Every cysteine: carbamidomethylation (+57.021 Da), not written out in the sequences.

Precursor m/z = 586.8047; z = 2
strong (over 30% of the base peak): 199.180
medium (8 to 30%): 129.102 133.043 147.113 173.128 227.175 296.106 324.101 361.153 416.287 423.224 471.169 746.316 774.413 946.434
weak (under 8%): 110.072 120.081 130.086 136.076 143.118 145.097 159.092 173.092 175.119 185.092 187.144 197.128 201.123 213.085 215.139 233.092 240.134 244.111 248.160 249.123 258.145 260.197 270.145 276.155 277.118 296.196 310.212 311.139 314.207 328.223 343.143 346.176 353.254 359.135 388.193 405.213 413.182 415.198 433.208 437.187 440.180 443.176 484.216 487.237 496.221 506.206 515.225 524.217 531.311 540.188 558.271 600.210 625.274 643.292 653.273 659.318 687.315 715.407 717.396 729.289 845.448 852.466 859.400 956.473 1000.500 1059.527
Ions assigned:
m/z 199.180: a2
m/z 946.434: y7
m/z 227.175: b2
m/z 361.153: int SIC
m/z 746.316: y5
m/z 423.224: y3
m/z 147.113: y1
m/z 173.128: int IS-CO
m/z 324.101: int CY
m/z 133.043: immonium C(cam)
m/z 129.102: y1-H2O
m/z 471.169: int CYF
m/z 296.106: int CY-CO
m/z 201.123: int IS
m/z 276.155: y2
m/z 258.145: y2-H2O
m/z 136.076: immonium Y
m/z 120.081: immonium F
m/z 130.086: y1-NH3
m/z 296.196: b3-H2O
m/z 859.400: y6
m/z 524.217: int SICY
m/z 277.118: int FE
m/z 314.207: b3
m/z 311.139: int YF
m/z 600.210: int CYFE
m/z 1059.527: y8
m/z 405.213: y3-H2O
m/z 440.180: int YFE
m/z 729.289: y5-NH3
m/z 437.187: int ICY
m/z 343.143: int SIC-H2O
m/z 249.123: int FE-CO
Call: LISICYFEK, 0.99
Monoisotopic mass: 1171.5947 Da
Backbone bonds with an ion: 7 of 8
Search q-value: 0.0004
Measured neutral mass: 1171.595 Da

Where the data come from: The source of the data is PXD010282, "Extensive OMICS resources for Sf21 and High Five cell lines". Organisms in this study: Spodoptera frugiperda and Trichoplusia ni. Digest: trypsin. The peak lists were processed by MaxQuant, which moves fragments of known charge to their 1+ m/z.